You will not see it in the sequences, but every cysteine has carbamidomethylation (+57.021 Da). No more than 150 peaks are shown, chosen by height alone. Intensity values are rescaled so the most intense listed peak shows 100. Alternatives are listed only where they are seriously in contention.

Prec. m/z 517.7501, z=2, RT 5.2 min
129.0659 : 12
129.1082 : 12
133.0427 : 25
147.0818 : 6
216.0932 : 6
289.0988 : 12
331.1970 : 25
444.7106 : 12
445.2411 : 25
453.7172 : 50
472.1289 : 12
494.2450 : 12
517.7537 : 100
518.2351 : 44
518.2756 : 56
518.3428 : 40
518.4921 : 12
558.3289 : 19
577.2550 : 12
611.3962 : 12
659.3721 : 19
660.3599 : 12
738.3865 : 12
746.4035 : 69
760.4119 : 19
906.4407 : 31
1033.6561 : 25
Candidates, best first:
* GACSTINPSK 99%
Modified residues: only the fixed ones; Theoretical neutral mass: 1033.4862 Da; Precursor mass error: -0.6 ppm; Matched intensity: 57%; Stretches of unproven order: G1-A2, P8-K10
Peak identities:
331.1970  y3 +PSK
445.2411  y4 +N
558.3289  y5 +I
659.3721  y6 +T
746.4035  y7 +S
906.4407  y8 +C
453.7172  y8^2
129.0659  b2 +GA
289.0988  b3 +C
444.7106  y8-H2O^2
517.7537  p^2
133.0427  immonium C(cam)

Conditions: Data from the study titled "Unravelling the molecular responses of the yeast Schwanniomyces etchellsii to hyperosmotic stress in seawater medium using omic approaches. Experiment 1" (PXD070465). Sample conditions: organism: Schwanniomyces etchellsii; strain: CECT 11406; material: yeast cells. Digestion of the proteins employed trypsin. The spectra were recorded on TripleTOF 6600+.